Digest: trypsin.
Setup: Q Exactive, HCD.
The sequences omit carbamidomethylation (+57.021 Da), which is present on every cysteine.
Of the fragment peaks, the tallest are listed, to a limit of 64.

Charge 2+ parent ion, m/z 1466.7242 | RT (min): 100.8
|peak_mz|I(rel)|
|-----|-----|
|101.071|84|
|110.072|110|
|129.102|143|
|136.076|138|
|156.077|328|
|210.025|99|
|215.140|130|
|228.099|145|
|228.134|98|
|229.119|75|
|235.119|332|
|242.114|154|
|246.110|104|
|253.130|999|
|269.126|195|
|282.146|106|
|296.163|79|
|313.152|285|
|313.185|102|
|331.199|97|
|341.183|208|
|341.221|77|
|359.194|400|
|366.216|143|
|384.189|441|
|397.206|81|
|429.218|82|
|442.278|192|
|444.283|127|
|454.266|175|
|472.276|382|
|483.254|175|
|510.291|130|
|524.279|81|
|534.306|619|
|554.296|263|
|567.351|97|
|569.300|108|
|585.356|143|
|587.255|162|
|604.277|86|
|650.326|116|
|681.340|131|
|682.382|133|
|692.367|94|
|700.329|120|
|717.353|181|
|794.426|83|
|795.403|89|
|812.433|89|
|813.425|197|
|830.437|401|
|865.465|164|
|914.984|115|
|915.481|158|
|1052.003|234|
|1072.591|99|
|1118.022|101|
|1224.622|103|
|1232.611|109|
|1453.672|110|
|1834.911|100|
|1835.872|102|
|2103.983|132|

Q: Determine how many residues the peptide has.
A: Peptide length = 28 residues.

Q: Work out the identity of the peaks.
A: y1 +H (156.077), y2 +P (253.130), y3 +L (366.216), y5 +PA (534.306), y6 +M[Oxidation] (681.340), y7 +L (794.426), y8 +A (865.465), y13 (1453.672), y17 (1834.911), y20^2+ +PGN (1052.003), b3 +GST (246.110), b4 +L (359.194), b5 +I (472.276), b6 +I (585.356), b8 +NM (830.437), y2-18 (235.119), b3-18 (228.099), b4-18 (341.183), b5-18 (454.266), b6-18 (567.351), b7-17 (682.382), b8-18 (812.433), b8-17 (813.425), a4 (331.199), a5 (444.283), internal TL (215.140), internal IN (228.134), internal LD (229.119), internal PGN (269.126), internal IIN (341.221), internal ALM[Oxidation]P (429.218), imm H (110.072)

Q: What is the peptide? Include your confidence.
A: GSTLIINMPGNPNAVAECLDALM[Oxidation]PALPH [99%]